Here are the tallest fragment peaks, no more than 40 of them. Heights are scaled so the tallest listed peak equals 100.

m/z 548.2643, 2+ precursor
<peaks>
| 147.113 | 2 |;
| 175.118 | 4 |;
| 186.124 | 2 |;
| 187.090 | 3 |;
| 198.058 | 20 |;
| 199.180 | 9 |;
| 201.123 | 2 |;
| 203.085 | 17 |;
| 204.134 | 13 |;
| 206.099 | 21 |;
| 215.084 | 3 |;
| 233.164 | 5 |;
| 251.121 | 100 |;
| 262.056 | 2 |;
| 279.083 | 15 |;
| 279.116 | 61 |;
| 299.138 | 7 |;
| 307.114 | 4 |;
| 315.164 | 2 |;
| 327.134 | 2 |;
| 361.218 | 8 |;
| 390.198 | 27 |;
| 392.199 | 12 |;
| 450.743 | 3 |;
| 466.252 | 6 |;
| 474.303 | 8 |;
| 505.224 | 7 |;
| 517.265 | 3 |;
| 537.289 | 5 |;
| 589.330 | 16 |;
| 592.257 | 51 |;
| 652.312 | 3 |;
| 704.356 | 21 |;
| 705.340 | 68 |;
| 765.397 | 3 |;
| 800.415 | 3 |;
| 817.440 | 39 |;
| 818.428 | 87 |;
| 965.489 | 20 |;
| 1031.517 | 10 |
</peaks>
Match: MM(ox)LDDIVSR [tentative, 60%]; M(ox)MLDDIVSR [speculative, 35%]
Protein match: Far upstream element-binding protein 2 (Khsrp, Q3U0V1); Neutral mass: 1094.514 Da
Labelled peaks (best match): 175.118 y1, 361.218 y3, 474.303 y4, 589.330 y5, 704.356 y6, 817.440 y7, 279.083 b2, 800.415 y7-NH3, 215.084 b2-CH4SO

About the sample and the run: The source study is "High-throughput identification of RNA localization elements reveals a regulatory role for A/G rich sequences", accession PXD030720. Species: Mus musculus. The sample: material: RNA pull-down eluate from differentiated neuronal cell lysate; extract: desthiobiotinylated RNA affinity purification. Cleavage enzyme: trypsin. Data were collected on Q Exactive HF. The software merged each recognised isotope cluster into one peak at charge 1.